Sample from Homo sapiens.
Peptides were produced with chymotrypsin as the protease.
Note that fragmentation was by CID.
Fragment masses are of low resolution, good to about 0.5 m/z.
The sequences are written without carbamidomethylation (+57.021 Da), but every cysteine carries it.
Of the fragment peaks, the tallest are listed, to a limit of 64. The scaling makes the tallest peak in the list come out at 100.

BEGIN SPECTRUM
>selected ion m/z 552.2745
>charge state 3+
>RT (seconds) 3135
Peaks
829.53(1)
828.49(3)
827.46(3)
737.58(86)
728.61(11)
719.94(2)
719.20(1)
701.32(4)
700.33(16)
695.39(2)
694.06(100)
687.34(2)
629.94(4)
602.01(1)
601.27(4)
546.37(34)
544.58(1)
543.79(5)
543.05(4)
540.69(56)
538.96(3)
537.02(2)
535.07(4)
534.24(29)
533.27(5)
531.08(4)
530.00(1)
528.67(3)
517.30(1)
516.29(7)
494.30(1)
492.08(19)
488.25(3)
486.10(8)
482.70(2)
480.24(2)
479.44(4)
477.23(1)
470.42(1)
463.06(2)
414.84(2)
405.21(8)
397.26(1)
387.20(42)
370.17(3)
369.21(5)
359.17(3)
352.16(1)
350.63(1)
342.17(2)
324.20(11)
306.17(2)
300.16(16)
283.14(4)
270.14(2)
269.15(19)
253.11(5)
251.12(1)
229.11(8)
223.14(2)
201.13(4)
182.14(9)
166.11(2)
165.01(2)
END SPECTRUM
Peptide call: SRDELVKFEPGQSY
Assignment confidence: very strong, 99%
Monoisotopic mass: 1653.7999 Da | Backbone bonds with an ion: 6 of 13 | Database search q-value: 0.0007 | From protein: Collagen alpha-1(VI) chain (COL6A1, P12109) | Protein's organism: Homo sapiens | Stretches of unproven order: S1-D3, E4-V6, F8-G11
Explained peaks: 182.14 [y_1] | 269.15 [y_2] | 342.17 [b_3-NH3] | 359.17 [b_3] | 492.08 [b_13+++] | 533.27 [y_5-H2O] | 534.24 [y_5-NH3] | 535.07 [y_5-NH3 13C] | 546.37 [p-H2O+++] | 629.94 [b_11++] | 694.06 [b_12++] | 700.33 [b_6] | 701.32 [b_6 13C] | 728.61 [b_13-H2O++] | 737.58 [b_13++] | 827.46 [y_7]